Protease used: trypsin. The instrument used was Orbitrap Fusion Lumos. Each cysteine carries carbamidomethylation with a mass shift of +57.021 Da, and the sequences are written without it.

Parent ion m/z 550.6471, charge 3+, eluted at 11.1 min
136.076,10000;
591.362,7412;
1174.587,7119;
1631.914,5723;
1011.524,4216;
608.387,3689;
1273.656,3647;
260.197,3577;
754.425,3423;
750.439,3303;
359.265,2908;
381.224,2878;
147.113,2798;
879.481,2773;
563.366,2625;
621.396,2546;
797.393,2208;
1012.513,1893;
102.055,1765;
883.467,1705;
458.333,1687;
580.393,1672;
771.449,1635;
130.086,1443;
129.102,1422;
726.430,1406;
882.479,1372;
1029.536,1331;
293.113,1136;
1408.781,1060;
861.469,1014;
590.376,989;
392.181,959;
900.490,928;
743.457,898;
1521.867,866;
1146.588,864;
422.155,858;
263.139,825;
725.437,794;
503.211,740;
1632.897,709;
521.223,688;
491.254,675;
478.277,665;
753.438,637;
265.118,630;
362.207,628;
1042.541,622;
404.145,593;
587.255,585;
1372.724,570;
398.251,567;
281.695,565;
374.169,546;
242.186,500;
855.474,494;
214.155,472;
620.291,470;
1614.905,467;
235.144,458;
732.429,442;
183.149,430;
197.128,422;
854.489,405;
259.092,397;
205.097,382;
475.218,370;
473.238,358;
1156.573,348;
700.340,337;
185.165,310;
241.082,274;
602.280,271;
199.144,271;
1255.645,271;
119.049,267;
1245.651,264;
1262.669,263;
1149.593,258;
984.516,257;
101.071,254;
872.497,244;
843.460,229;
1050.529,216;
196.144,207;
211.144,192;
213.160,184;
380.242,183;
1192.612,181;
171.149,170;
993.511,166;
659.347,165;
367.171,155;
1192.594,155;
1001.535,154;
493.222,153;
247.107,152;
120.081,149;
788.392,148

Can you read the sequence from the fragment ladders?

The 3+ precursor at m/z 550.6471 corresponds to a neutral mass of 1648.919 Da.

y series from the C-terminal end, starting value H2O + H+ (19.018):
y1 147.113: +128.095 = K
y2 260.197: +113.084 = L/I
y3 359.265: +99.068 = V
y4 458.333: +99.068 = V
y5 621.396: +163.063 = Y
y6 750.439: +129.043 = E
y7 879.481: +129.042 = E
y8 1042.541: +163.060 = Y
y ion 1408.781: +366.240 = unidentified residues
y ion 1521.867: +113.086 = L/I
From the final y ion to the full peptide (MH+): 128.06 = Q

b ions in order from the N-terminus, measured from a proton (1.007):
b ion 398.251: +397.244 = unidentified residues
b ion 608.387: +210.136 = a gap, perhaps L/I + P
b ion 771.449: +163.062 = Y
b ion 900.490: +129.041 = E
b ion 1029.536: +129.046 = E
b ion 1192.594: +163.058 = Y

Between the cleavages of b 398.251 and y 1408.781, by the precursor mass: 156.10 = R

Result: QLR[210.136 Da]YEEYVVLK, incomplete where a mass is shown. Any L could be I.

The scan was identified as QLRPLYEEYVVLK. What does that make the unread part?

The gap of 210.136 is PL, calculated 210.137.
Total: 1648.919 Da calculated, 1648.919 Da from the precursor.

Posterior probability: 99%
Explained peaks: [(101.071, "a1"), (102.055, "immonium E"), (129.102, "y1-H2O"), (130.086, "y1-NH3"), (136.076, "immonium Y"), (147.113, "y1"), (171.149, "internal-VV-CO"), (183.149, "internal-PL-CO"), (185.165, "internal-VL-CO"), (199.144, "internal-VV"), (211.144, "internal-PL"), (213.160, "internal-VL"), (214.155, "a2"), (235.144, "internal-YV-CO"), (241.082, "internal-EE-H2O"), (242.186, "y2-H2O"), (259.092, "internal-EE"), (260.197, "y2"), (263.139, "internal-YV"), (265.118, "internal-YE-CO"), (293.113, "internal-YE"), (359.265, "y3"), (362.207, "internal-YVV"), (374.169, "internal-EYV-H2O"), (380.242, "b3-H2O"), (381.224, "b3-NH3"), (392.181, "internal-EYV"), (398.251, "b3"), (404.145, "internal-YEE-H2O"), (422.155, "internal-YEE"), (458.333, "y4"), (478.277, "b4-NH3"), (521.223, "internal-EEYV"), (580.393, "a5"), (590.376, "b5-H2O"), (591.362, "b5-NH3"), (608.387, "b5"), (621.396, "y5"), (732.429, "y6-H2O"), (743.457, "a6"), (750.439, "y6"), (753.438, "b6-H2O"), (754.425, "b6-NH3"), (771.449, "b6"), (861.469, "y7-H2O"), (872.497, "a7"), (879.481, "y7"), (882.479, "b7-H2O"), (883.467, "b7-NH3"), (900.490, "b7"), (1001.535, "a8"), (1011.524, "b8-H2O"), (1012.513, "b8-NH3"), (1029.536, "b8"), (1042.541, "y8"), (1174.587, "b9-H2O"), (1192.594, "b9"), (1273.656, "b10-H2O"), (1372.724, "b11-H2O"), (1408.781, "y11"), (1521.867, "y12")]